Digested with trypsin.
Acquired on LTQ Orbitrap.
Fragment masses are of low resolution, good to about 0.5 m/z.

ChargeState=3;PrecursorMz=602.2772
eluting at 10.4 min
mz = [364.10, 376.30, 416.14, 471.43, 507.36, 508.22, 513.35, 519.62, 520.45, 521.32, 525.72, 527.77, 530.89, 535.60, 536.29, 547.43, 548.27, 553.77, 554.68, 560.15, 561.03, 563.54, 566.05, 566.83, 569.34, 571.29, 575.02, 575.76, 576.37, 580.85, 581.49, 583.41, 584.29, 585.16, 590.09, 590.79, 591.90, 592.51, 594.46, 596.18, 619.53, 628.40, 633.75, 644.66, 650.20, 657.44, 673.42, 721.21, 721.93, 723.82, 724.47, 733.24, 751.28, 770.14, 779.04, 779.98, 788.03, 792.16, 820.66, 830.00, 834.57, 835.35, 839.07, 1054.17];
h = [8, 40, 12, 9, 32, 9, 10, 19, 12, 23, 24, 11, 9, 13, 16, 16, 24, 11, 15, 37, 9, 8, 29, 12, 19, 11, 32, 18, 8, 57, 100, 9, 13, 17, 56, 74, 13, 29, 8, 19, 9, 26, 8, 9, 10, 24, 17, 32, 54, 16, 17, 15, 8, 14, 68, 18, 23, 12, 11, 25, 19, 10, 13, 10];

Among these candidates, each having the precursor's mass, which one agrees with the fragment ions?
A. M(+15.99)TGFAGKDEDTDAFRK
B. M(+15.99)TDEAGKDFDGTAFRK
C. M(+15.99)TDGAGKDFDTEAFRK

Candidate C: M(+15.99)TDGAGKDFDTEAFRK. The b and y ions that match come to 6 for A, 8 for B and 14 for C.

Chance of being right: 99%
Matched peaks: 521.32 (y4+), 650.20 (y5+), 751.28 (y6+), 376.30 (y6++), 507.36 (y8++), 657.44 (y11++), 721.21 (y13++), 779.04 (y14++), 364.10 (b3+), 527.77 (b10++), 633.75 (b12-H2O++)